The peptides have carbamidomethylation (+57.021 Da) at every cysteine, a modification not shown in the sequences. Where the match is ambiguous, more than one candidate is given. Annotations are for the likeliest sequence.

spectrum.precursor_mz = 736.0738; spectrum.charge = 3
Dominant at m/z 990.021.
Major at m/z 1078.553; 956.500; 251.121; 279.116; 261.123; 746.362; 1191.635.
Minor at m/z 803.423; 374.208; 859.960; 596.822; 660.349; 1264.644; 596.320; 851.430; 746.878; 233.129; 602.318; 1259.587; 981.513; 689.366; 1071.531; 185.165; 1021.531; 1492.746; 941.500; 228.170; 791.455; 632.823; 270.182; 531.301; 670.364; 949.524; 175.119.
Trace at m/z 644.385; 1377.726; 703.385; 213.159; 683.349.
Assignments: 175.12: y_1 +R, 531.30: y_4 +NNK, 644.39: y_5 +L, 791.46: y_6 +F, 949.52: y_8 +GT, 1264.64: y_12, 632.82: y_12 2+, 1377.73: y_13 +L, 689.37: y_13 2+, 1492.75: y_14 +D, 746.88: y_14 2+, 803.42: y_15 2+ +I, 859.96: y_16 2+ +I, 941.50: y_17 2+ +Y, 990.02: y_18 2+ +P, 660.35: y_18 3+, 228.17: b_2 +VK, 981.51: y_18-NH3 2+, 374.21: int(PYI), 602.32: int(PYIID)
Matches: {"VKPYIIDLGSGNGTFLNNKR": 0.99}
Mass error: +4.1 ppm
Intensity explained: 45%
Bonds covered: 12 of 19
Source protein: Smad nuclear-interacting protein 1 (SNIP1, Q8TAD8)
Residues: 324-343
Order not fixed by the main ion series: V1-K2, G9-N12, G13-T14, N17-K19

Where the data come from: The sample is from Homo sapiens. Conditions of this sample: strain: HEK293T; material: cells. Enzyme used for proteolysis: trypsin. Peptides were fragmented with HCD.